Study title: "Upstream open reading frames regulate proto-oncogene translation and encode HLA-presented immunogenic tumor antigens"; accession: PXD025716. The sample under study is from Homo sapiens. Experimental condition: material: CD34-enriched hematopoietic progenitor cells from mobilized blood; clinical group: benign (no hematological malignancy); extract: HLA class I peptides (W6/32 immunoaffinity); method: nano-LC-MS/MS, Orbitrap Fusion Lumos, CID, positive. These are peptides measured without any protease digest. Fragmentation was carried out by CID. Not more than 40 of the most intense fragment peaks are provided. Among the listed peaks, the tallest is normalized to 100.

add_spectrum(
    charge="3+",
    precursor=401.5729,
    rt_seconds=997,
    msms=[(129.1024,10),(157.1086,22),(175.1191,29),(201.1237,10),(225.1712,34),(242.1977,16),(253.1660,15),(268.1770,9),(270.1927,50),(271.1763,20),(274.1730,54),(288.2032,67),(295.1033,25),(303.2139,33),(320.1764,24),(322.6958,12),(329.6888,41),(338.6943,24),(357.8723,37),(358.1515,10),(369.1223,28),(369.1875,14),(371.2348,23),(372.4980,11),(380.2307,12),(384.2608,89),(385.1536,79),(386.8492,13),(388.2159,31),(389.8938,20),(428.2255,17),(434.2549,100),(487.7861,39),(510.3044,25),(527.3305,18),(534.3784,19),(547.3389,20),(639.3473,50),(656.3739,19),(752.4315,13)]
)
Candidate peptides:
#1 KRLEEIMKR [65%]
#2 KRIEEIMKR [35%]
Measured neutral mass: 1201.697 Da
Annotated peaks, assuming the first: {"175.1191": "y1", "303.2139": "y2", "434.2549": "y3", "547.3389": "y4", "274.1730": "y4++", "338.6943": "y5++", "527.3305": "b4", "656.3739": "b5", "157.1086": "y1-H2O", "329.6888": "y5-H2O++", "268.1770": "b2-NH3", "510.3044": "b4-NH3", "639.3473": "b5-NH3", "320.1764": "b5-NH3++", "752.4315": "b6-NH3"}